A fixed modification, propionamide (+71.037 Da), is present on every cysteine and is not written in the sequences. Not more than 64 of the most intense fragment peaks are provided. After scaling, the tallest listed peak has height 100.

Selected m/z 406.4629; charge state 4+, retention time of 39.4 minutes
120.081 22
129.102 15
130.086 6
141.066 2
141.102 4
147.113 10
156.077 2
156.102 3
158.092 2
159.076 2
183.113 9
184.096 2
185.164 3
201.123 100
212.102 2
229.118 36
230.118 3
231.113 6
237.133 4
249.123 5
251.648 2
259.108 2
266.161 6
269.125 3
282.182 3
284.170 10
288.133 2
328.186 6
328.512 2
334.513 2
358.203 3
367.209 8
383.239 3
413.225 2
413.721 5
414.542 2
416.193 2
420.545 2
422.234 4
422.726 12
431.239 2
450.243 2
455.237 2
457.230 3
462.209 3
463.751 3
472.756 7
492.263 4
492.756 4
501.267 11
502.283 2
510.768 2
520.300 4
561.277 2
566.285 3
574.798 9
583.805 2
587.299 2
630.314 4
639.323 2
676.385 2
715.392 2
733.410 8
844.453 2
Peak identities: 120.081 immonium F, 129.102 y1-H2O, 130.086 y1-NH3, 141.066 internal GT-H2O, 147.113 y1, 159.076 internal GT, 201.123 a2, 229.118 b2, 237.133 internal VH, 266.161 y2-H2O, 284.170 y2, 328.186 b3, 367.209 y7^2, 383.239 y3, 422.726 y8-NH3^2, 431.239 y8^2, 457.230 b4, 472.756 y9-H2O^2, 501.267 y10-H2O^2, 520.300 y4, 574.798 y11-H2O^2, 583.805 y11^2, 639.323 y12-H2O^2, 676.385 y6, 733.410 y7, 844.453 y8-NH3
Interpretation: DLVEFGTQGGVHVHK [0.99]
PTMs: none; Molecular formula: C72H111N21O22; Error: +0.8 ppm; Intensity explained: 72%; Bond coverage: 10 of 14; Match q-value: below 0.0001; Protein: Xylulose kinase (XYLB, Q3SYZ6); Protein positions: 42-56; Protein's organism: Bos taurus; Residues whose order the peaks leave open: D1-L2, F5-T7, G10-V11

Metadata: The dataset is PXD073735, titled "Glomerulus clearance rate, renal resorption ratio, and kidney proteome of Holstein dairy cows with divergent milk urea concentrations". Organism of origin: Bos taurus. Experimental condition: strain: German Holstein; material: kidney cortex and medulla; medium: total mixed ration, 15% crude protein. Proteolytic enzyme: trypsin. The instrument in this experiment was Q Exactive HF.